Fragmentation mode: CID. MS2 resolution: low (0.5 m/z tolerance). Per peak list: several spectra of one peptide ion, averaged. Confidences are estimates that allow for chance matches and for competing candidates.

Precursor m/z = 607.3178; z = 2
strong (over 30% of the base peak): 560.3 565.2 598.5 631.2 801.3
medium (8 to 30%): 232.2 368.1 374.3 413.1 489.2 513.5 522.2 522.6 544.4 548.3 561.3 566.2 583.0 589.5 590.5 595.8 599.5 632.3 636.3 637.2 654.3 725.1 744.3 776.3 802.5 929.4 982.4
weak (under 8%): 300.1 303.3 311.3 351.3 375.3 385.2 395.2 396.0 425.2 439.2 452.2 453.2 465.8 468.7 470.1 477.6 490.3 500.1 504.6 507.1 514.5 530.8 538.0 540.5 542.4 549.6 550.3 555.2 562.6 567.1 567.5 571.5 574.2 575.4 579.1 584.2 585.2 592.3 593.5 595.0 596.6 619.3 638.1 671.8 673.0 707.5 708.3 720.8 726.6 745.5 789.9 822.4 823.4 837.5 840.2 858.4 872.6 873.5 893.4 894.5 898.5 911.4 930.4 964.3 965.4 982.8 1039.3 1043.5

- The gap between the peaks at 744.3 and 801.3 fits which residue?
  The step is 57.0; glycine (G) has residue mass 57.0 and matches it.

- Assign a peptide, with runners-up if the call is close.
  * GINGAGIAADAAGR: 0.99

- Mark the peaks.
  232.2: y2, 489.2: y5, 560.3: y6, 631.2: y7, 744.3: y8, 801.3: y9, 929.4: y11, 1043.5: y12, 522.2: y12^2, 413.1: b5, 470.1: b6, 654.3: b8, 982.4: b12, 395.2: b5-18, 396.0: b5-17, 452.2: b6-18, 453.2: b6-17, 565.2: b7-18, 636.3: b8-18, 637.2: b8-17, 708.3: b9-17, 822.4: b10-18, 823.4: b10-17, 893.4: b11-18, 964.3: b12-18, 385.2: a5, 598.5: parent-18^2, 490.3: y5 13C, 561.3: y6 13C, 632.3: y7 13C, 638.1: b8-17 13C, 930.4: y11 13C

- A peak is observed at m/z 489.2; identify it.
  The peak at m/z 489.2 belongs to y5, i.e. the last 5 residues (DAAGR), charge 1+.